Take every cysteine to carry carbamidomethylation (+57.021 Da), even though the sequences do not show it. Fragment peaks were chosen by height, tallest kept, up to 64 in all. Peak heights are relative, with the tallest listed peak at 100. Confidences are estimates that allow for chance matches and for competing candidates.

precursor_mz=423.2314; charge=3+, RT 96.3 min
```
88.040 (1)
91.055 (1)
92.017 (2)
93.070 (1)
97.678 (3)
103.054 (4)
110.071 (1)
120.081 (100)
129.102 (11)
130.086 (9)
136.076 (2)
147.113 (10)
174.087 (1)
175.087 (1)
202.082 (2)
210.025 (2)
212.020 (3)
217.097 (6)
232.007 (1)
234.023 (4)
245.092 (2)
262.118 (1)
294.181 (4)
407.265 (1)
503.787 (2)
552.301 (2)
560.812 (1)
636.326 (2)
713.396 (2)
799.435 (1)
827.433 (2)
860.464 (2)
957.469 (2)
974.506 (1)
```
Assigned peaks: immonium F at 120.081, y1-H2O at 129.102, y1-NH3 at 130.086, y1 at 147.113, int(NS-CO) at 174.087, int(NS) at 202.082, b2-NH3 at 245.092, b2 at 262.118, y2 at 294.181, y3 at 407.265, y8++ at 503.787, y9-NH3++ at 552.301, y9++ at 560.812, b8 at 974.506
Ranked matches:
* FNSNIRELFK (prob. 99%)
Modified residues: none | Matched intensity: 77% | Bond coverage: 5 of 9 | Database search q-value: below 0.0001 | Neutral mass: 1266.672 Da

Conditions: The study's record names Leishmania tarentolae and Trypanosoma cruzi cruzi. Protein cleavage by trypsin. Precursors were fragmented using HCD; instrument: Q Exactive.